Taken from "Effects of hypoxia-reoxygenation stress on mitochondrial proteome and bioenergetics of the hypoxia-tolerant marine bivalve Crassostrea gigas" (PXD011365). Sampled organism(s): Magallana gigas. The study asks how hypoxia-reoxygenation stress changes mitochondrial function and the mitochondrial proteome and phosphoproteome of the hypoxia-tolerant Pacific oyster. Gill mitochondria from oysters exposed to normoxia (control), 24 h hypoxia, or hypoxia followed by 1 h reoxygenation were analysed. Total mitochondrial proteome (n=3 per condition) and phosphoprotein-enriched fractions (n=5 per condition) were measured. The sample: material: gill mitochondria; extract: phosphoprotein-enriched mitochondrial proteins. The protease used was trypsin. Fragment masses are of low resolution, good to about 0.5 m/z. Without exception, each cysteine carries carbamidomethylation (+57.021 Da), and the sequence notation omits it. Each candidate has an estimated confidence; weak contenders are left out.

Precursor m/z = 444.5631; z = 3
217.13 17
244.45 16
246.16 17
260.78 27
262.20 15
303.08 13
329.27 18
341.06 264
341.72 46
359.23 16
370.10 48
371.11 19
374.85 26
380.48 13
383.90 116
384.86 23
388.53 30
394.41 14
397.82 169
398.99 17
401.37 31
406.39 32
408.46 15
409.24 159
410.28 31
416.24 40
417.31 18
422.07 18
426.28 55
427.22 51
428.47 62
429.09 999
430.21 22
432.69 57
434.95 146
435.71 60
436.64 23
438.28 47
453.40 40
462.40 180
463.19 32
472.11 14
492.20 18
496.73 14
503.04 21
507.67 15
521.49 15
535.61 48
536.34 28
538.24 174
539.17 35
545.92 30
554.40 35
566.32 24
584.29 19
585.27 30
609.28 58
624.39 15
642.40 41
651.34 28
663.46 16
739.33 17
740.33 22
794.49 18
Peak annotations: 341.06 -> b6++, 462.40 -> b8++, 538.24 -> y4, 397.82 -> b7++, 409.24 -> y3, 539.17 -> y4 isotope, 410.28 -> y3 isotope, 651.34 -> y5, 374.85 -> y6++
ID: EHLFGPLEFSR
Match confidence: 99%
Modifications: none | Precursor mass error: +0.4 ppm | Share of listed intensity explained: 28% | Bonds covered: 4 of 10